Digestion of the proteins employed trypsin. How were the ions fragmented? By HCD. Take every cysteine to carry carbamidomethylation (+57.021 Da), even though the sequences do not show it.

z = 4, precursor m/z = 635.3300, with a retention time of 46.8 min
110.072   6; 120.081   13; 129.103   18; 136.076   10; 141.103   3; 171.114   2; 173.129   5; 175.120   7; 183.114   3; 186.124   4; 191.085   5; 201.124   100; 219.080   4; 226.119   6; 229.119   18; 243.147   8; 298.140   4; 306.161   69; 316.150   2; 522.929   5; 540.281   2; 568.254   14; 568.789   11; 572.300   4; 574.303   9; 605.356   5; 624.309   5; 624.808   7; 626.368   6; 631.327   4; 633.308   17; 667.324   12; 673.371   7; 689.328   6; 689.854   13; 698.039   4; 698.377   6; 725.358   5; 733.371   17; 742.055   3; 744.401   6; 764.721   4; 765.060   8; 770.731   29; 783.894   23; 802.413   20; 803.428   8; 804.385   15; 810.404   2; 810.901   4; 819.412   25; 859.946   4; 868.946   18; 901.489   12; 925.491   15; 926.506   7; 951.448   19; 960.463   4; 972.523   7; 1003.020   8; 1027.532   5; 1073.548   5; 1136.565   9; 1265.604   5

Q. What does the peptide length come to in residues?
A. 22 residues.

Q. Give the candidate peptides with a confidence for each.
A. DISMNKLVATSLEGKFHVFDMR, probability 99%

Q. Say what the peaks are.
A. 110.072: imm(H), 120.081: imm(F), 171.114: internal VA, 175.120: y1, 186.124: internal GK, 191.085: internal SM-CO, 201.124: a2, 219.080: internal SM, 229.119: b2, 243.147: internal NK, 298.140: b3-H2O, 306.161: y2, 316.150: b3, 522.929: y13+++, 540.281: y8++, 568.254: y4, 568.789: y9++, 572.300: b11-NH3++, 624.309: y10-H2O++, 624.808: y10-H2O++ M+1, 633.308: y10++, 667.324: y5, 689.328: b6, 689.854: y11++, 698.039: y18+++, 698.377: y18+++ M+1, 733.371: y12++, 770.731: y20+++, 783.894: y13++, 802.413: b7, 804.385: y6, 810.404: y14-H2O++, 810.901: y14-NH3++, 819.412: y14++, 859.946: y15-H2O++, 868.946: y15++, 901.489: b8, 925.491: y16++, 951.448: y7, 972.523: b9, 1136.565: y9, 1265.604: y10

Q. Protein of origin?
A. Dynein axonemal assembly factor 10 (DNAAF10, Q96MX6), residues 221 to 242.

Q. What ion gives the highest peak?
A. The signal at m/z 201.124 is annotated a2: the first 2 residues (DI), charge 1+, minus CO.

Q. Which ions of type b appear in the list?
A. b2, b3, b6, b7, b8 and b9.

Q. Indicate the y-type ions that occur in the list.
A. y1, y2, y4, y5, y6, y7, y8, y9, y10, y11, y12, y13, y14, y15, y16, y18 and y20.